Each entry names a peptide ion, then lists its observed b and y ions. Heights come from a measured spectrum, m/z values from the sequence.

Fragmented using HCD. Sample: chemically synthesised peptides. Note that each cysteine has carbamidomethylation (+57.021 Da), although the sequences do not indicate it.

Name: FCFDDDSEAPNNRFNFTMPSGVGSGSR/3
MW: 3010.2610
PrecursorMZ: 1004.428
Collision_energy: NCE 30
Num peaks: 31
175.119 4 y1
308.106 54 b2
402.204 7 y9^2+
406.204 2 y4
455.175 4 b3
463.226 7 y5
562.294 2 y6
570.202 5 b4
619.316 5 y7
685.229 4 b5
706.348 7 y8
800.388 5 y15^2+
803.401 63 y9
857.410 6 y16^2+
914.431 5 y17^2+
934.441 15 y10
962.958 100 y18^2+
998.476 56 y19^2+
1016.330 2 b8
1035.489 12 y11
1062.998 18 y20^2+
1087.367 3 b9
1106.514 41 y21^2+
1164.027 19 y22^2+
1182.557 7 y12
1221.541 21 y23^2+
1279.054 29 y24^2+
1296.600 3 y13
1352.588 55 y25^2+
1432.604 2 y26^2+
1443.669 2 y14

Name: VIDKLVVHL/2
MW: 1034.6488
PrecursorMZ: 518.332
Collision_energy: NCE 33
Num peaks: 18
132.102 29 y1
213.160 30 b2
269.161 92 y2
328.187 9 b3
354.742 14 y6^2+
368.229 33 y3
412.255 27 y7^2+
452.784 18 b8^2+
456.282 19 b4
467.298 26 y4
468.797 32 y8^2+
569.366 22 b5
580.382 33 y5
668.434 32 b6
708.477 26 y6
767.503 41 b7
823.504 100 y7
936.588 14 y8

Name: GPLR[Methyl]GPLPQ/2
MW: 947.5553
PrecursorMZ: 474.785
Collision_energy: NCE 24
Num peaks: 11
147.076 3 y1
155.081 1 b2
244.129 86 y2
353.224 2 b7^2+
401.750 23 b8^2+
438.282 3 b4
511.287 1 y5
592.357 1 b6
681.404 1 y6
705.441 100 b7
794.488 1 y7

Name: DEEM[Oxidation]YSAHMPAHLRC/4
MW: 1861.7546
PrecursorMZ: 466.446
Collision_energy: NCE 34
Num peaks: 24
179.048 92 y1
224.620 1 y3^2+
245.077 39 b2
293.150 38 y4^2+
328.668 7 y5^2+
335.150 14 y2
341.165 17 y8^3+
364.845 8 y9^3+
374.119 5 b3
377.195 59 y6^2+
393.855 23 y10^3+
442.715 32 y7^2+
448.234 52 y3
497.221 8 y12^3+
511.245 32 y8^2+
521.155 2 b4
546.763 22 y9^2+
562.245 2 b14^3+
585.293 30 y4
590.279 42 y10^2+
656.330 13 y5
671.811 34 y11^2+
753.382 100 y6
884.423 16 y7

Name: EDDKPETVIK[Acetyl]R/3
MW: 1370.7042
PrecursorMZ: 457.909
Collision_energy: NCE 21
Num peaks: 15
175.119 4 y1
229.658 16 y3^2+
279.192 12 y4^2+
329.716 4 y5^2+
345.224 26 y2
442.764 5 y7^2+
458.309 100 y3
506.811 3 y8^2+
557.377 21 y4
564.325 10 y9^2+
621.838 7 y10^2+
658.425 8 y5
815.342 3 b7
884.520 2 y7
914.410 1 b8

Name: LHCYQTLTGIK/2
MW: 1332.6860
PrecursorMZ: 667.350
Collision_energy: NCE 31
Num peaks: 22
147.113 15 y1
251.150 94 b2
260.197 4 y2
317.218 9 y3
402.179 2 b6^2+
411.181 23 b3
418.266 13 y4
509.245 1 b8^2+
531.350 6 y5
542.279 3 y9^2+
574.244 2 b4
610.808 85 y10^2+
632.398 10 y6
702.303 2 b5
760.456 9 y7
803.350 5 b6
916.435 3 b7
923.520 28 y8
1017.482 1 b8
1074.504 7 b9
1083.550 100 y9
1220.609 1 y10

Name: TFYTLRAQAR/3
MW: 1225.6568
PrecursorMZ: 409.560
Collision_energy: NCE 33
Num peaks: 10
175.119 10 y1
246.156 1 y2
249.123 4 b2
301.180 1 y5^2+
357.722 4 y6^2+
374.215 2 y3
408.246 20 y7^2+
445.252 8 y4
489.778 100 y8^2+
563.312 23 y9^2+

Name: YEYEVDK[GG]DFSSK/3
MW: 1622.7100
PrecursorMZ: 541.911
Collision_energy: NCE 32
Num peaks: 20
147.113 16 y1
234.145 18 y2
293.113 100 b2
321.177 25 y3
413.209 5 y6^2+
456.177 10 b3
468.245 34 y4
470.722 8 y7^2+
520.256 12 y8^2+
521.230 2 b7^2+
583.272 39 y5
584.778 4 y9^2+
585.219 10 b4
666.309 16 y10^2+
684.288 3 b5
799.314 2 b6
825.410 24 y6
940.437 45 y7
1039.505 46 y8
1168.548 14 y9

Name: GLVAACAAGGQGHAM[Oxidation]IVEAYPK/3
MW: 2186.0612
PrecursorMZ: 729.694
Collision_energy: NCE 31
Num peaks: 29
147.113 15 y1
171.113 40 b2
244.166 100 y2
270.181 50 b3
341.218 19 b4
407.229 15 y3
412.255 8 b5
478.266 10 y4
572.286 2 b6
587.800 4 y10^2+
607.309 8 y5
616.311 6 y11^2+
680.340 2 y12^2+
706.377 8 y6
708.851 7 y13^2+
714.360 2 b8
737.361 23 y14^2+
772.880 25 y15^2+
808.398 23 y16^2+
819.461 3 y7
888.414 20 y17^2+
923.932 20 y18^2+
959.451 12 y19^2+
966.496 3 y8
1008.985 2 y20^2+
1037.534 5 y9
1174.593 3 y10
1231.614 6 y11
1473.715 3 y14

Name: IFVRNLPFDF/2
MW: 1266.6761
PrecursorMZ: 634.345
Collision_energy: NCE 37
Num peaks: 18
166.086 70 y1
261.160 23 b2
281.113 42 y2
315.690 6 b5^2+
360.228 2 b3
372.232 4 b6^2+
420.758 3 b7^2+
428.182 5 y3
516.329 26 b4
525.234 20 y4
630.372 100 b5
743.456 83 b6
840.509 4 b7
908.462 8 y7
987.577 20 b8
1007.531 27 y8
1102.604 39 b9
1154.599 13 y9